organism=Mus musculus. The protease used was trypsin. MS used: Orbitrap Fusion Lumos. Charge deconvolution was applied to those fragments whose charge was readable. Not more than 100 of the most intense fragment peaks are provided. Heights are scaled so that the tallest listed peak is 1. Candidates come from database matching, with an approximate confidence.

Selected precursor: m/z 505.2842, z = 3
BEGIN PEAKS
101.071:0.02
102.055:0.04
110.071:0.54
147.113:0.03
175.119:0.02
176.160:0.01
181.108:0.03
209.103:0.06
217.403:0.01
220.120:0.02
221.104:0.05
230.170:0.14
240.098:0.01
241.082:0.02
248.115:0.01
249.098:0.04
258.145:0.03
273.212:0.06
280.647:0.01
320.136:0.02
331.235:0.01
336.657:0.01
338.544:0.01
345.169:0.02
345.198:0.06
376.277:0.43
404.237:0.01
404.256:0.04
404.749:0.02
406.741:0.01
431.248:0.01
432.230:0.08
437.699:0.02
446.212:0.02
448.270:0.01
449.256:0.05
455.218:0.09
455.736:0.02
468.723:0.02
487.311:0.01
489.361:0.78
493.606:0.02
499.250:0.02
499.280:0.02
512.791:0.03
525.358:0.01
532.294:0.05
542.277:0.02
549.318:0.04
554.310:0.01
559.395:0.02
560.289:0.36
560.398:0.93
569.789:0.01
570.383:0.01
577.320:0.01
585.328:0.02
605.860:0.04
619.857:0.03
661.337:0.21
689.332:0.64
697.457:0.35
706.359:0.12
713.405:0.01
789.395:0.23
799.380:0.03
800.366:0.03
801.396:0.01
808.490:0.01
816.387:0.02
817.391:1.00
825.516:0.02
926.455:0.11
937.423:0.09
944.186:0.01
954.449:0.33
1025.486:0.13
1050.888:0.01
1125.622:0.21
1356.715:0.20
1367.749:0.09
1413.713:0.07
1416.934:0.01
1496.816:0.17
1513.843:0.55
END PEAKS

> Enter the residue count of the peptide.
9 residues.

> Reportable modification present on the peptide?
Yes. Present: a TMT 6/10/11-plex tag on the N-terminus and a TMT 6/10/11-plex tag on K9.

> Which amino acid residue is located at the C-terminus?
Lysine (K).

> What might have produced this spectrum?
[TMT6plex]-DSQEQHALK[TMT6plex]
How sure: 99%

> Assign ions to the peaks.
101.07,imm. Q
102.06,imm. E
110.07,imm. H
181.11,internal HA-CO
209.10,internal HA
230.17,cleaved tag
345.20,b1
376.28,y1
404.24,a2
404.75,y5-NH3^2+
432.23,b2
468.72,b6-H2O^2+
489.36,y2
499.28,precursor-H2O^3+
532.29,a3
542.28,b3-H2O
560.29,b3
560.40,y3
569.79,b8^2+
585.33,y8^2+
661.34,a4
689.33,b4
697.46,y4
789.40,a5
799.38,b5-H2O
800.37,b5-NH3
808.49,y5-NH3
817.39,b5
825.52,y5
926.46,a6
937.42,b6-NH3
954.45,b6
1025.49,b7
1513.84,precursor

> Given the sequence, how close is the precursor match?
With a calculated m/z of 505.2840, the error comes to +0.4 ppm.

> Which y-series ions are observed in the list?
y1, y2, y3, y4, y5 and y8.

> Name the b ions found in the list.
b1, b2, b3, b4, b5, b6, b7 and b8.